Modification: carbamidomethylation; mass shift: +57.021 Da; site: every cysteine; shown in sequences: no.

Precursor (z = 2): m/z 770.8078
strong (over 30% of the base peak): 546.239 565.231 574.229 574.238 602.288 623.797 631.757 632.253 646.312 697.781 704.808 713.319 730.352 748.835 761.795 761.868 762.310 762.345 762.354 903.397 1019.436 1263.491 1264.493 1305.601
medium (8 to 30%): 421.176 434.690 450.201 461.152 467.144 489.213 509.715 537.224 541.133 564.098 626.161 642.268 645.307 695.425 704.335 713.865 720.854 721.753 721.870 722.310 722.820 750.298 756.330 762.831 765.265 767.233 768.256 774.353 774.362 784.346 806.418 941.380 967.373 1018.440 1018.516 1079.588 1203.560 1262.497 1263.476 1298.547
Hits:
* FMDEDEEVY[Phospho]KR [99%]
PTMs: phosphorylation on Y9
Chemical formula: C63H94N15O26PS
Matched intensity: 22%
Cleavages seen: 7 of 10
Source protein: Microfibrillar-associated protein 1 (MFAP1, P55081)
Protein's organism: Homo sapiens
Neutral mass: 1539.601 Da
Specificity: one end was not made by the enzyme
Residues whose order the peaks leave open: F1-M2, Y9-R11
Annotation: y7²⁺ (509.715), y3 (546.239), y8-H2O²⁺ (565.231), y8²⁺ (574.238), y9²⁺ (631.757), y4 (645.307), precursor-H2O²⁺ (761.795), y5 (774.353), y6 (903.397), y7 (1018.440), y9 (1262.497)

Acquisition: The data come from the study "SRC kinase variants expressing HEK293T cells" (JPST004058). Source species: Homo sapiens. Proteins were subjected to digestion with trypsin.